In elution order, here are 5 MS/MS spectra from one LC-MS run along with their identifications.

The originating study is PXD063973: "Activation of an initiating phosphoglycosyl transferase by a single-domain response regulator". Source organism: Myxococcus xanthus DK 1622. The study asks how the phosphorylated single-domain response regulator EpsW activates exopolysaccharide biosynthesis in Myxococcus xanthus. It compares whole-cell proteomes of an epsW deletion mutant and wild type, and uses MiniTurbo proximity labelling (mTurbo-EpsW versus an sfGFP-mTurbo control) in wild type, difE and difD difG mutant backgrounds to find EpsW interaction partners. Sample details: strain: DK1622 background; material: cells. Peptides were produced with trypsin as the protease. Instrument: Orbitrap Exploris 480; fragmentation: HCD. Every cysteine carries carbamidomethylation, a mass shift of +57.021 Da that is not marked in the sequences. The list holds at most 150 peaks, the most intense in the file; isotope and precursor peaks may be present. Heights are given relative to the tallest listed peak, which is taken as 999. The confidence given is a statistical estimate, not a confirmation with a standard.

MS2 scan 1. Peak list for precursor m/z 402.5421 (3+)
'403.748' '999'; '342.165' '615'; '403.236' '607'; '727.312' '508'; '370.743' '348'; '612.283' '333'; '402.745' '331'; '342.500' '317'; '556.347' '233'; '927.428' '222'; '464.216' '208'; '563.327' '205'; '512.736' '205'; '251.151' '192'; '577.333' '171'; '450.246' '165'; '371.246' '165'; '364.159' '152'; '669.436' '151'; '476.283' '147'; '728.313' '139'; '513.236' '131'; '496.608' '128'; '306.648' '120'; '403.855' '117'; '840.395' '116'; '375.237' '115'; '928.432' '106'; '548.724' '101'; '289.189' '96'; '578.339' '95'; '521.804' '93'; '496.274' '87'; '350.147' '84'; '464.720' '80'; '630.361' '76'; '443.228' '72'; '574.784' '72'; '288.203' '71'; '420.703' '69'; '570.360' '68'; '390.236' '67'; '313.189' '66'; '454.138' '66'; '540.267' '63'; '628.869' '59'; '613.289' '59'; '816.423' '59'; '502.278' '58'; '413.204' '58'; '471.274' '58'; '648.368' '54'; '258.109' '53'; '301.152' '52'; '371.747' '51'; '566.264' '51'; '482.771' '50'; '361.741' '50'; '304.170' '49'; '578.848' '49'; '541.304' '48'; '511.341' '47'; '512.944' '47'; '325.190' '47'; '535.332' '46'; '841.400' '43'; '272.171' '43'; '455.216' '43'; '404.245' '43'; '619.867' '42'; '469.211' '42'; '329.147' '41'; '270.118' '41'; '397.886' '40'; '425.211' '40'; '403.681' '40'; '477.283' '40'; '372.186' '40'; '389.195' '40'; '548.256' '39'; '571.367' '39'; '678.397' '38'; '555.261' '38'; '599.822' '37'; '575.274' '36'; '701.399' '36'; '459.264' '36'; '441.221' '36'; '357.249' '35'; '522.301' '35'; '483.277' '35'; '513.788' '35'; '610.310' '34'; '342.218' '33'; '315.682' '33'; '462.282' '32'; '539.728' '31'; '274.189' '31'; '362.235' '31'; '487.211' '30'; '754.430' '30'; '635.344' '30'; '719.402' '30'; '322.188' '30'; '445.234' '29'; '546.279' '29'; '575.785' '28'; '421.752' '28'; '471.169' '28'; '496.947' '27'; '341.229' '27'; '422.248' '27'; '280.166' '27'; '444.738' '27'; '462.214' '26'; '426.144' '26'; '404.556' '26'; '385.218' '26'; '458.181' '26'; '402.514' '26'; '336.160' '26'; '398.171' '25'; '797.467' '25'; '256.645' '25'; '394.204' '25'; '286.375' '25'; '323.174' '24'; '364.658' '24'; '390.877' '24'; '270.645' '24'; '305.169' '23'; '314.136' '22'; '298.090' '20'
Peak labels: [(274.189, "y2+"), (375.237, "y3+"), (476.283, "y4+"), (577.333, "y5+"), (648.368, "y6+"), (719.402, "y7+"), (301.152, "b4+"), (372.186, "b5+"), (487.211, "b6+"), (459.264, "y4-NH3+"), (280.166, "y5-H2O++"), (630.361, "y6-H2O+"), (315.682, "y6-H2O++"), (701.399, "y7-H2O+"), (816.423, "y8-H2O+"), (469.211, "b6-H2O+"), (477.283, "y4+ isotope"), (578.339, "y5+ isotope")]
Candidate: SAAAADAATTTVR, good
Apparently also in the isolation window: IAPSIDGGGHER [z=3] - y3+ 441.221, y5+ 555.261, y6+ 612.283, y7+ 727.312, y8+ 840.395, y9+ 927.428

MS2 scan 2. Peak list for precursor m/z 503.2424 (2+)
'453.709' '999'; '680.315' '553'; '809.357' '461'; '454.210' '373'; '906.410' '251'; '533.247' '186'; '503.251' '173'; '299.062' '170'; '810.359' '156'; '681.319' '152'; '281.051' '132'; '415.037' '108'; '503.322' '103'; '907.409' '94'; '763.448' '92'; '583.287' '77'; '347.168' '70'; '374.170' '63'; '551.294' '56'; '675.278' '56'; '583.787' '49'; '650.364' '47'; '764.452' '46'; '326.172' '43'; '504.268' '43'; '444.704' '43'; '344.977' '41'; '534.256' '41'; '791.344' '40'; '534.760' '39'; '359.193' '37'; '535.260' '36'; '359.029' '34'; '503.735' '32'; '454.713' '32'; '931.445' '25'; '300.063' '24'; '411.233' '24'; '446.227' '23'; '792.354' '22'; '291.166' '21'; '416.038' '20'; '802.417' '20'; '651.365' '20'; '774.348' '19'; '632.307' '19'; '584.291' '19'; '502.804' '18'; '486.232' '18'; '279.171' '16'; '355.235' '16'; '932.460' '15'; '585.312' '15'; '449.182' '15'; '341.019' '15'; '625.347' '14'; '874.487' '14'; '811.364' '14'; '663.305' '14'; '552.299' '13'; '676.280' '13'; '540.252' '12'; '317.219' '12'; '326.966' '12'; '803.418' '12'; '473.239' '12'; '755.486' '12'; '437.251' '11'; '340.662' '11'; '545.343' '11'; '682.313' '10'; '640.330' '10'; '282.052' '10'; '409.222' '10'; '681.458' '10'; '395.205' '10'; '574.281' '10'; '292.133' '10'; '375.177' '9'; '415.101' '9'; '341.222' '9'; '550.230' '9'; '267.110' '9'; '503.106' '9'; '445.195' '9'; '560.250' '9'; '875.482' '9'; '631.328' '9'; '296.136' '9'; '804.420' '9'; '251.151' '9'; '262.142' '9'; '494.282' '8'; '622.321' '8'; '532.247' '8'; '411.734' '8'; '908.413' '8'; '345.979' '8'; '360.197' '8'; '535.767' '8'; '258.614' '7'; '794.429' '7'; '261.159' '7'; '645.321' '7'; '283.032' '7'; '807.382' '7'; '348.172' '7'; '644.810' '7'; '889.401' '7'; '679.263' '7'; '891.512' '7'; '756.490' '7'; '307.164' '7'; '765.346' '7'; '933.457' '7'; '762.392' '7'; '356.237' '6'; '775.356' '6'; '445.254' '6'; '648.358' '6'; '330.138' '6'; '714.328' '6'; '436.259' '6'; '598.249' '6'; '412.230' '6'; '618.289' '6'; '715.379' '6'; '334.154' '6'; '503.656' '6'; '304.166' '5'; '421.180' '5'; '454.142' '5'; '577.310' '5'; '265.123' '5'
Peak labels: [(347.168, "y3+"), (533.247, "y4+"), (680.315, "y5+"), (340.662, "y5++"), (809.357, "y6+"), (906.410, "y7+"), (453.709, "y7++"), (326.172, "b3+"), (473.239, "b4+"), (774.348, "b6+"), (330.138, "y3-NH3+"), (258.614, "y4-NH3++"), (791.344, "y6-H2O+"), (444.704, "y7-H2O++"), (445.195, "y7-NH3++"), (334.154, "internal-FW"), (374.170, "internal-PEF"), (449.182, "internal-FWD"), (560.250, "internal-PEFW"), (675.278, "internal-PEFWD"), (348.172, "y3+ isotope"), (375.177, "internal-PEF isotope"), (454.210, "y7++ isotope"), (454.713, "y7++ 2nd isotope"), (676.280, "internal-PEFWD isotope"), (681.319, "y5+ isotope"), (775.356, "b6+ isotope"), (792.354, "y6-H2O+ isotope"), (810.359, "y6+ isotope"), (811.364, "y6+ 2nd isotope"), (907.409, "y7+ isotope"), (908.413, "y7+ 2nd isotope")]
Candidate: VPEFWDGR, firm

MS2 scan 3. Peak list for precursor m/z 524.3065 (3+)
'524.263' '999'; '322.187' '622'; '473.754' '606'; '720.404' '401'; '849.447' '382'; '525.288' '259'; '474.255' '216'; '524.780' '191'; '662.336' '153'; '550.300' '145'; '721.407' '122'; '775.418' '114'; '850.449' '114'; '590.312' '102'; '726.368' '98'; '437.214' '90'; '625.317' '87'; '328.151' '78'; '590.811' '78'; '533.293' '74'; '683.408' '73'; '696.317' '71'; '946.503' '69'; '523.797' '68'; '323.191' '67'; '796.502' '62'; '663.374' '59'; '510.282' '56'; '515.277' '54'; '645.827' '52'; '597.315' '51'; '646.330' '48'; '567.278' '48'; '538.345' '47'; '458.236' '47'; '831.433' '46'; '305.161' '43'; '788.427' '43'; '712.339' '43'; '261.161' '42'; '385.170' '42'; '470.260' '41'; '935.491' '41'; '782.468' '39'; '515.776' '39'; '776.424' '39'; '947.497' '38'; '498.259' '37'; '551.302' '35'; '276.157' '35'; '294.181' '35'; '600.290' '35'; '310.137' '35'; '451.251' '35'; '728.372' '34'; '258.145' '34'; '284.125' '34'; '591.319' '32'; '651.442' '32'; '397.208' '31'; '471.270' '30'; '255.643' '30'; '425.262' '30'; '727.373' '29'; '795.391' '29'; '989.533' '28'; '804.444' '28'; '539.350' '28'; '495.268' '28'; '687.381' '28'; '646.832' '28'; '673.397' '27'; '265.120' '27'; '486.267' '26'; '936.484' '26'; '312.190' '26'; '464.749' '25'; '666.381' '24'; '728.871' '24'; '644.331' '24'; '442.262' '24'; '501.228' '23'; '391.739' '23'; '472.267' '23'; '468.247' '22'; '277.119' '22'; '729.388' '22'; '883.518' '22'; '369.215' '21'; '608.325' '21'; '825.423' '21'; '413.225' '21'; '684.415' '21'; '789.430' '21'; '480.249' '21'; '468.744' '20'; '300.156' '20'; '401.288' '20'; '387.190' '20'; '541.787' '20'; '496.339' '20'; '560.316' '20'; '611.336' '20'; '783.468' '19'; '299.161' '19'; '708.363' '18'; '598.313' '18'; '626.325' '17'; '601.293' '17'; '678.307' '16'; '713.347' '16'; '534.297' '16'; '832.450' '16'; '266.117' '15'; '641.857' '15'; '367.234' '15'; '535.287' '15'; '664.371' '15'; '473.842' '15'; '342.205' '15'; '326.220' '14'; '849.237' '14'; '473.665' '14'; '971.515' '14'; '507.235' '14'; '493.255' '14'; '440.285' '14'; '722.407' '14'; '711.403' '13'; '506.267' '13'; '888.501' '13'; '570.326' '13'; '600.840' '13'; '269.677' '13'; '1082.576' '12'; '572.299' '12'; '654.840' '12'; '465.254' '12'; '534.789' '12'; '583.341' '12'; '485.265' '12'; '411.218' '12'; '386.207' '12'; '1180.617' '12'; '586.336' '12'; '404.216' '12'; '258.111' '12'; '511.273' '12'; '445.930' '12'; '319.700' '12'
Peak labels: [(276.157, "y2+"), (533.293, "y5+"), (662.336, "y6+"), (775.418, "y7+"), (888.501, "y8+"), (600.840, "y11++"), (683.408, "b6+"), (342.205, "b6++"), (796.502, "b7+"), (258.145, "y2-H2O+"), (515.277, "y5-H2O+"), (644.331, "y6-H2O+"), (471.270, "y9-H2O++"), (720.404, "y13-H2O++"), (666.381, "b6-NH3+"), (300.156, "internal-IEG"), (387.190, "internal-EGTV"), (534.297, "y5+ isotope"), (684.415, "b6+ isotope"), (776.424, "y7+ isotope")]
Candidate: LKEIQALIEGTVEK, good
Apparently also in the isolation window: TPEGLLDFR [z=2] - y2+ 322.187, b3+ 328.151, b4+ 385.170, y3+ 437.214, b5+ 498.259, y4+ 550.300, b6+ 611.336, b7+ 726.368, y7+ 849.447, y8+ 946.503

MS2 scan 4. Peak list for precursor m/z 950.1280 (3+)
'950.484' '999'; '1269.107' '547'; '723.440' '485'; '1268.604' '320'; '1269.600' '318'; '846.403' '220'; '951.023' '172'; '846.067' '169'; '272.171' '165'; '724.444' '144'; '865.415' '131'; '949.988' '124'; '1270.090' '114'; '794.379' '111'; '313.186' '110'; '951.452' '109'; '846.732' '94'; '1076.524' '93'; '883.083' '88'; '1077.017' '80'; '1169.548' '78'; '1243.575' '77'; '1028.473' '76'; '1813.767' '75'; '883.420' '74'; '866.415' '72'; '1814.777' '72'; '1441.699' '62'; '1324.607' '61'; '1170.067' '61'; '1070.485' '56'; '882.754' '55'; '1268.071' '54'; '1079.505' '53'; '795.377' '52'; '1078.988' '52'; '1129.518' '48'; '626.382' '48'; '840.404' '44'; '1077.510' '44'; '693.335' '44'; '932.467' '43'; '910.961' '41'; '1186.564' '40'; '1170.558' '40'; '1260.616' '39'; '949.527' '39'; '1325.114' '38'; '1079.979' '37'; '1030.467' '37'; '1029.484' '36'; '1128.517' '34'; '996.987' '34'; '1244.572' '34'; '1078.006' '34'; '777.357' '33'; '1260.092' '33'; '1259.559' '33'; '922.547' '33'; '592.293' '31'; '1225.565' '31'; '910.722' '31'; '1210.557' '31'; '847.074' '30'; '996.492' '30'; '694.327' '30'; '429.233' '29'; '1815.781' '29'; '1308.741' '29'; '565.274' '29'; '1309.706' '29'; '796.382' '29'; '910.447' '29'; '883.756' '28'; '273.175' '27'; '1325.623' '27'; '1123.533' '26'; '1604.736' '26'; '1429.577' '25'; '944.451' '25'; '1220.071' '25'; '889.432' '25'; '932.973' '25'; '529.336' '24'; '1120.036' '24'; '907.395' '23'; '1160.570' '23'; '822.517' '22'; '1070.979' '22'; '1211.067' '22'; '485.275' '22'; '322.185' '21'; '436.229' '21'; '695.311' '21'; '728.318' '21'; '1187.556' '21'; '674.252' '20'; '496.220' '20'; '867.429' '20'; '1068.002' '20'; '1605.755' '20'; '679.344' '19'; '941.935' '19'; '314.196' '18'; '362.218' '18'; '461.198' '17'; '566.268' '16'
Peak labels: [(529.336, "y5+"), (626.382, "y6+"), (723.440, "y7+"), (362.218, "y7++"), (822.517, "y8+"), (996.492, "y17++"), (1076.524, "y18++"), (1169.548, "y19++"), (1220.071, "y20++"), (1268.604, "y21++"), (846.067, "y21+++"), (313.186, "b3+"), (1068.002, "y18-NH3++"), (1160.570, "y19-H2O++"), (1260.092, "y21-NH3++"), (679.344, "b6-H2O+"), (944.451, "precursor-NH3+++"), (496.220, "internal-YANF"), (724.444, "y7+ isotope"), (846.403, "y21+++ isotope"), (846.732, "y21+++ 2nd isotope"), (847.074, "y21+++ 3rd isotope"), (996.987, "y17++ isotope"), (1077.017, "y18++ isotope"), (1077.510, "y18++ 2nd isotope"), (1078.006, "y18++ 3rd isotope"), (1269.107, "y21++ isotope"), (1269.600, "y21++ 2nd isotope")]
Candidate: LAQPTWCECYANFKEQVPPPLTAK, good

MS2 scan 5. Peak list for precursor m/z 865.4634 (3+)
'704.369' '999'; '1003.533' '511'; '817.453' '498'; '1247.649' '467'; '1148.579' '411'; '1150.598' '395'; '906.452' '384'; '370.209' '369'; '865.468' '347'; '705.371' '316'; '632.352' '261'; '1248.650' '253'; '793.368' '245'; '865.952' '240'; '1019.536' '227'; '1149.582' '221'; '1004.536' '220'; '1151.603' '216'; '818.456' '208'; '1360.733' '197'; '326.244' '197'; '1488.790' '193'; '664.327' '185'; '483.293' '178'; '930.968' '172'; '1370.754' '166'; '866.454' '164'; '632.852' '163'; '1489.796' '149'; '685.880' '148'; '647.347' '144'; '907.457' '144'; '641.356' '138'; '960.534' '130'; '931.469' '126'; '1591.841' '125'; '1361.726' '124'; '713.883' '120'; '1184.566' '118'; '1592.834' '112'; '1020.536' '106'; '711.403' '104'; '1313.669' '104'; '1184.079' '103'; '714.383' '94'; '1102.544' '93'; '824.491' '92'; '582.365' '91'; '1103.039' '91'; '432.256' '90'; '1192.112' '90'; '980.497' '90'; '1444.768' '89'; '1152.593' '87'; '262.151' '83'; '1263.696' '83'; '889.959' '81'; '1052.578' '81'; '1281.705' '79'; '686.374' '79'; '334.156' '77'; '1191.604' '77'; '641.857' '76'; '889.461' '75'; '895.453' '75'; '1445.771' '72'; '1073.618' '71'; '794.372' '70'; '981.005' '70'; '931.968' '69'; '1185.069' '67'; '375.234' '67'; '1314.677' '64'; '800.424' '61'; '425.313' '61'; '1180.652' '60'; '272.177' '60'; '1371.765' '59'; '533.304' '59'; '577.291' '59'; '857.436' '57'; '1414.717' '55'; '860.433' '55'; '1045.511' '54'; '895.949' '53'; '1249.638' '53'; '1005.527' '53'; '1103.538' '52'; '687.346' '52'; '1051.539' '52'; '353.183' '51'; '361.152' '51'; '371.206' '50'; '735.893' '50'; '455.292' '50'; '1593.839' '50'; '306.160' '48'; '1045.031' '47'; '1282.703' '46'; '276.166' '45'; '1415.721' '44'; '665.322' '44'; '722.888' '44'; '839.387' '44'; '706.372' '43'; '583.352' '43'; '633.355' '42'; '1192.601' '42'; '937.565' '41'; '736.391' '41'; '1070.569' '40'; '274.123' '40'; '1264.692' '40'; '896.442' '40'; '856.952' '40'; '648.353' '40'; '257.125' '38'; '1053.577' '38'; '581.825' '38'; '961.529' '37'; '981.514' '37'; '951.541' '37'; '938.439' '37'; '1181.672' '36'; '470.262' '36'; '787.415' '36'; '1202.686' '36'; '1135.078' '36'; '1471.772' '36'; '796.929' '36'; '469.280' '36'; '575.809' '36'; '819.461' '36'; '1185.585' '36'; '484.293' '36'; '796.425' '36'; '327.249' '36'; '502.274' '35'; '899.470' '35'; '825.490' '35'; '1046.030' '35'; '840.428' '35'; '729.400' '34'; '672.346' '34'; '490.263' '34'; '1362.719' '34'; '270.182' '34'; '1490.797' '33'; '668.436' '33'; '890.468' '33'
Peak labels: [(262.151, "y2+"), (375.234, "y3+"), (432.256, "y4+"), (533.304, "y5+"), (647.347, "y6+"), (704.369, "y7+"), (817.453, "y8+"), (1003.533, "y9+"), (502.274, "y9++"), (1150.598, "y10+"), (575.809, "y10++"), (1313.669, "y11+"), (1414.717, "y12+"), (1135.078, "y20++"), (1191.604, "y21++"), (326.244, "b3+"), (425.313, "b4+"), (668.436, "b6+"), (951.541, "b9+"), (1180.652, "b11+"), (1281.705, "b12+"), (641.356, "b12++"), (1444.768, "b13+"), (722.888, "b13++"), (1591.841, "b14+"), (796.425, "b14++"), (889.461, "b15++"), (687.346, "y7-NH3+"), (800.424, "y8-NH3+"), (906.452, "y16-H2O++"), (581.825, "b11-H2O++"), (1263.696, "b12-H2O+"), (632.352, "b12-H2O++"), (713.883, "b13-H2O++"), (787.415, "b14-H2O++"), (306.160, "internal-FW-CO"), (334.156, "internal-FW"), (327.249, "b3+ isotope"), (632.852, "b12-H2O++ isotope"), (633.355, "b12-H2O++ 2nd isotope"), (641.857, "b12++ isotope"), (648.353, "y6+ isotope"), (705.371, "y7+ isotope"), (706.372, "y7+ 2nd isotope"), (714.383, "b13-H2O++ isotope"), (796.929, "b14++ isotope"), (818.456, "y8+ isotope"), (819.461, "y8+ 2nd isotope"), (889.959, "b15++ isotope"), (890.468, "b15++ 2nd isotope"), (1004.536, "y9+ isotope"), (1151.603, "y10+ isotope"), (1192.112, "y21++ isotope"), (1264.692, "b12-H2O+ isotope"), (1282.703, "b12+ isotope"), (1314.677, "y11+ isotope"), (1415.721, "y12+ isotope"), (1445.771, "b13+ isotope"), (1592.834, "b14+ isotope"), (1593.839, "b14+ 2nd isotope")]
Candidate: VLLVDKPDATQTYFWIGNTGISR, good